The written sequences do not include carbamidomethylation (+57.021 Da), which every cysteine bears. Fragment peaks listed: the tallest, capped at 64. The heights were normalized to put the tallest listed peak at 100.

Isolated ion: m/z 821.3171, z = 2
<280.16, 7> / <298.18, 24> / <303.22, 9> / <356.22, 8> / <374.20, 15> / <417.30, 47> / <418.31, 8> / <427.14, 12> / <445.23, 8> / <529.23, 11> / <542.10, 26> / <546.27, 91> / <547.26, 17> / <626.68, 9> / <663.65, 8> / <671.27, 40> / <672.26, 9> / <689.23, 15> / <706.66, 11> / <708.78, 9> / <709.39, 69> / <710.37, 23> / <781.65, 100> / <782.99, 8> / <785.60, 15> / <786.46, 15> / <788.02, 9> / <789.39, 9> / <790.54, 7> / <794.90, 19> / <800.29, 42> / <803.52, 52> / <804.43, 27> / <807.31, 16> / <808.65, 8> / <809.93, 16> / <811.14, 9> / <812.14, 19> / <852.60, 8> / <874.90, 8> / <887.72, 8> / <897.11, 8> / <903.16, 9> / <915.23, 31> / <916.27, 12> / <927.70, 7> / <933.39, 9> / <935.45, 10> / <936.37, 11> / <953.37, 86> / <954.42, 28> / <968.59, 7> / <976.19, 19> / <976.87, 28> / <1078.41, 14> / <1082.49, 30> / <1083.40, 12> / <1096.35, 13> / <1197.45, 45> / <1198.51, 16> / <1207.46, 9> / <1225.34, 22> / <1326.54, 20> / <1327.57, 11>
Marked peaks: 298.18 = b2-18; 303.22 = y2; 417.30 = y3; 418.31 = y3+i; 427.14 = b3-18; 445.23 = b3; 529.23 = y4-17; 546.27 = y4; 547.26 = y4+i; 671.27 = b5-18; 672.26 = b5-18+i; 689.23 = b5; 709.39 = y5; 710.37 = y5+i; 800.29 = b6-18; 807.31 = y6-17; 915.23 = b7-18; 916.27 = b7-18+i; 933.39 = b7; 936.37 = y7-17; 953.37 = y7; 954.42 = y7+i; 1078.41 = b8-18; 1082.49 = y8; 1083.40 = y8+i; 1096.35 = b8; 1197.45 = y9; 1198.51 = y9+i; 1207.46 = b9-18; 1225.34 = b9; 1326.54 = y10; 1327.57 = y10+i
Interpretation: EWEDEEDYENQR, probability 0.99
Modified residues: none; Elemental formula: C68H92N18O30; Theoretical neutral mass: 1640.6227 Da; Precursor mass error: -1.8 ppm; Intensity explained: 61%; Observed mass: 1640.620 Da; Residues the ladder does not order: E1-W2, E6-D7, Q11-R12

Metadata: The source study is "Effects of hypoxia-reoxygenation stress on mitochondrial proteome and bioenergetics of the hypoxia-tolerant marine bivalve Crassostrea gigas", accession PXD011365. This one is from Magallana gigas. Conditions of this sample: material: gill mitochondria; extract: phosphoprotein-enriched mitochondrial proteins. Digested with trypsin. Low-resolution MS/MS; allow 0.5 m/z on fragment masses.